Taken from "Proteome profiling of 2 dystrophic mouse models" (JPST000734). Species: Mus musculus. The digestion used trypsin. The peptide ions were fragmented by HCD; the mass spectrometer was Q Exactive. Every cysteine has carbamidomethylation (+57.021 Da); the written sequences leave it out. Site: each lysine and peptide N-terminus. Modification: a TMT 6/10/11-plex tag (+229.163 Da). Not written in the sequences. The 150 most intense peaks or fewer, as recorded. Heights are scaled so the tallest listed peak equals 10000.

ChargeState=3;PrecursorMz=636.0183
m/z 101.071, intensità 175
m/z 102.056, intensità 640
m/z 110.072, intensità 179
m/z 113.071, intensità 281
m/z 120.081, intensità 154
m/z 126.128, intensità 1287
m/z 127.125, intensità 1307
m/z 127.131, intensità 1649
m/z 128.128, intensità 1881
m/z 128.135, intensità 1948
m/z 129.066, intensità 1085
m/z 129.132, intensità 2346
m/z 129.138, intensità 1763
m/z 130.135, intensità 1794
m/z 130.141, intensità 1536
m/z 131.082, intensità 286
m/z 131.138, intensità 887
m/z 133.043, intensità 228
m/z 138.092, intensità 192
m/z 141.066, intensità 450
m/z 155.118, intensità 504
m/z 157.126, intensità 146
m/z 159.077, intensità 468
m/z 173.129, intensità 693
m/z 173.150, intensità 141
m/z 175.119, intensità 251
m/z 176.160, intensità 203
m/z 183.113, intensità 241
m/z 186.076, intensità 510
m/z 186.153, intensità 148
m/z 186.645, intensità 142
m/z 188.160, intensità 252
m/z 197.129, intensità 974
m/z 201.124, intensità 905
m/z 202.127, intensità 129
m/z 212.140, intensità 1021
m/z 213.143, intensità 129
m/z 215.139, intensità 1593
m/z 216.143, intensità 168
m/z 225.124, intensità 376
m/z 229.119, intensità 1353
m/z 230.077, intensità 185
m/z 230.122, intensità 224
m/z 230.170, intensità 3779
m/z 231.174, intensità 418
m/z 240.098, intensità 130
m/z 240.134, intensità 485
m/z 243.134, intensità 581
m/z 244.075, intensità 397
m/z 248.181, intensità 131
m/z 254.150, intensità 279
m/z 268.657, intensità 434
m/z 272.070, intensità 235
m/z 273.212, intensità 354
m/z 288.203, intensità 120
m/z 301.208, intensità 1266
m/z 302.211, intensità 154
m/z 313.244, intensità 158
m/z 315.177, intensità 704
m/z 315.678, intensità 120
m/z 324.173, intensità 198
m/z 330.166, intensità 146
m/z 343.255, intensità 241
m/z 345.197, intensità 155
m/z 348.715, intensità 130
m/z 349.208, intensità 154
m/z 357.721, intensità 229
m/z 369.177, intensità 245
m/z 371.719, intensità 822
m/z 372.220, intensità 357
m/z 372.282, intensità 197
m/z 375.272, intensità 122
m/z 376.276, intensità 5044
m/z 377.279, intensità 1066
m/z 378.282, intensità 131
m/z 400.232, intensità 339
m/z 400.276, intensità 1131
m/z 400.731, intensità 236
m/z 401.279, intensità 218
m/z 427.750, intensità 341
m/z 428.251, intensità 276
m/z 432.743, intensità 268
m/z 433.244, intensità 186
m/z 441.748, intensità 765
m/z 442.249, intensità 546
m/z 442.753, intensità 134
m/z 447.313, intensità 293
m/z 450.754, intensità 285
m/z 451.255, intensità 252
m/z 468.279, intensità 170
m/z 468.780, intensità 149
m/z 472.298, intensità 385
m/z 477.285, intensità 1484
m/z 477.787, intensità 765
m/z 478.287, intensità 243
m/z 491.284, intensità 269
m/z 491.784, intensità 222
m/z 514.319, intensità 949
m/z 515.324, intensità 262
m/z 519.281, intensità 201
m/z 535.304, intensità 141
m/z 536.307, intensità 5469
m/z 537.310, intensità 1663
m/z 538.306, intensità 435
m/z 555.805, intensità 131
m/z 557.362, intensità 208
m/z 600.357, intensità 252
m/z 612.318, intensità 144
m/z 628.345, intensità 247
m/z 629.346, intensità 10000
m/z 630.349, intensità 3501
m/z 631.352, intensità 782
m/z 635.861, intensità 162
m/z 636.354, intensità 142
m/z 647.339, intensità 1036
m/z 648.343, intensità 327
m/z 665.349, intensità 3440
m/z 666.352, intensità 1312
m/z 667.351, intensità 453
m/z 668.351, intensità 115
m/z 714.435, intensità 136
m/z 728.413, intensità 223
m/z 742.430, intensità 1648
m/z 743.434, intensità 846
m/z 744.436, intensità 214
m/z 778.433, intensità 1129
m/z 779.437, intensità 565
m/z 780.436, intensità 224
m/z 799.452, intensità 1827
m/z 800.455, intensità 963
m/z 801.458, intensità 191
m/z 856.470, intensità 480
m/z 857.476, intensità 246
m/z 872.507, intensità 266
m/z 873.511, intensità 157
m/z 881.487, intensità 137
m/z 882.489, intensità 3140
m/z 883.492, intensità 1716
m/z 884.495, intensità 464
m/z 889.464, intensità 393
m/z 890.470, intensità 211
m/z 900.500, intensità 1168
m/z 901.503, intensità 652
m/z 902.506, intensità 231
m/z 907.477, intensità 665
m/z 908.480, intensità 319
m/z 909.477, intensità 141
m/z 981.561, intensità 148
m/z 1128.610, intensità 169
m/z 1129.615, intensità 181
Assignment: AVNDLGTVEIECK 99%
Chemical formula: C76[13C]8H142N18[15N]2O27S | Theoretical neutral mass: 1905.0283 Da | Precursor mass error: +2.5 ppm | Explained intensity: 80% | Bonds covered: 12 of 12 | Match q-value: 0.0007 | Protein: Myosin-binding protein C, slow-type (Mybpc1, A0A571BEN1) | Residues: 1090-1102
Fragment ions:
376.28 y1 +K
536.31 y2 +C
268.66 y2(2+)
665.35 y3 +E
778.43 y4 +I
907.48 y5 +E
301.21 b1 +A
400.28 b2 +V
514.32 b3 +N
629.35 b4 +D
742.43 b5 +L
799.45 b6 +G
900.50 b7 +T
1128.61 b9 +VE
519.28 y2-NH3
647.34 y3-H2O
324.17 y3-H2O(2+)
889.46 y5-H2O
612.32 b4-NH3
882.49 b7-H2O
981.56 b8-H2O
273.21 a1
372.28 a2
714.44 a5
872.51 a7
131.08 int GT-CO
141.07 int GT-H2O
159.08 int GT
173.13 int TV-CO
183.11 int TV-H2O
201.12 int TV
215.14 int EI-CO
225.12 int EI-H2O
229.12 int DL
230.08 int ND
243.13 int EI
330.17 int TVE
102.06 imm(E)
133.04 imm(C(cam))
230.17 tag ion
126.13 tag reporter
127.13 tag reporter
127.13 tag reporter
128.13 tag reporter
128.14 tag reporter
129.13 tag reporter
129.14 tag reporter
130.14 tag reporter
130.14 tag reporter
131.14 tag reporter
202.13 int TV isotope
216.14 int EI-CO isotope
230.12 int DL isotope
231.17 tag ion isotope
302.21 b1 isotope
377.28 y1 isotope
378.28 y1 2nd isotope
401.28 b2 isotope
515.32 b3 isotope
537.31 y2 isotope
630.35 b4 isotope
631.35 b4 2nd isotope
648.34 y3-H2O isotope
666.35 y3 isotope
667.35 y3 2nd isotope
668.35 y3 3rd isotope
743.43 b5 isotope
744.44 b5 2nd isotope
779.44 y4 isotope
780.44 y4 2nd isotope
800.46 b6 isotope
801.46 b6 2nd isotope
873.51 a7 isotope
883.49 b7-H2O isotope
884.50 b7-H2O 2nd isotope
890.47 y5-H2O isotope
901.50 b7 isotope
902.51 b7 2nd isotope
908.48 y5 isotope
909.48 y5 2nd isotope
1129.62 b9 isotope